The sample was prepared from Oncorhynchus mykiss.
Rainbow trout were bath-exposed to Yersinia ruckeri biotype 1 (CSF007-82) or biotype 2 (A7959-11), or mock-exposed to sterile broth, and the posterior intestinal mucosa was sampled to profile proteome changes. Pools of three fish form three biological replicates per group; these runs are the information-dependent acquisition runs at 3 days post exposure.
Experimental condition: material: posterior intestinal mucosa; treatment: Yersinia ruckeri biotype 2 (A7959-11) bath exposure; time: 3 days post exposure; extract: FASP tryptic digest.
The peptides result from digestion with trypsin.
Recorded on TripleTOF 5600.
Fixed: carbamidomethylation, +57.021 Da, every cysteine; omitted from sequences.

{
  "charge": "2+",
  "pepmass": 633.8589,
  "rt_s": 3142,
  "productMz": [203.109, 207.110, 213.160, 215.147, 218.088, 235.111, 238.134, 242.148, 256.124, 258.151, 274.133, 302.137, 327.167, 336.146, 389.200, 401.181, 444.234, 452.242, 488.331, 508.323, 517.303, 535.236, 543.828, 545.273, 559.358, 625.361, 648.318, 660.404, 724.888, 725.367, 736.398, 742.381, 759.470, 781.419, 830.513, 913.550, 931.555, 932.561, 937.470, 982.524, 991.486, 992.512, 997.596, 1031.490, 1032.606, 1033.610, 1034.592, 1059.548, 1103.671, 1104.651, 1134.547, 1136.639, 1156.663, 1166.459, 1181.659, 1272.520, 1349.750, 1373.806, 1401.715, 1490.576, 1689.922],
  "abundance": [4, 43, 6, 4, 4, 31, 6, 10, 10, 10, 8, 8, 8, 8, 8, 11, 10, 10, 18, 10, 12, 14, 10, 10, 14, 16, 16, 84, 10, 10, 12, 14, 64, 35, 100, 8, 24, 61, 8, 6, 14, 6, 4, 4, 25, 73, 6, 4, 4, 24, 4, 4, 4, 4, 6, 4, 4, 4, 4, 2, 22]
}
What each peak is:
830.513 → y8
660.404 → y6
759.470 → y7
207.110 → a2
235.111 → b2
1032.606 → y10
931.555 → y9
559.358 → y5
913.550 → y9-H2O
Top hit: YATTAVTASILR (prob. 99%)
Elemental formula: C56H95N15O18
Calculated monoisotopic mass: 1265.6980 Da
Share of listed intensity explained: 40%
Cleavages seen: 6 of 11
Measured neutral mass: 1265.703 Da
Residues the ladder does not order: Y1-A2, A8-R12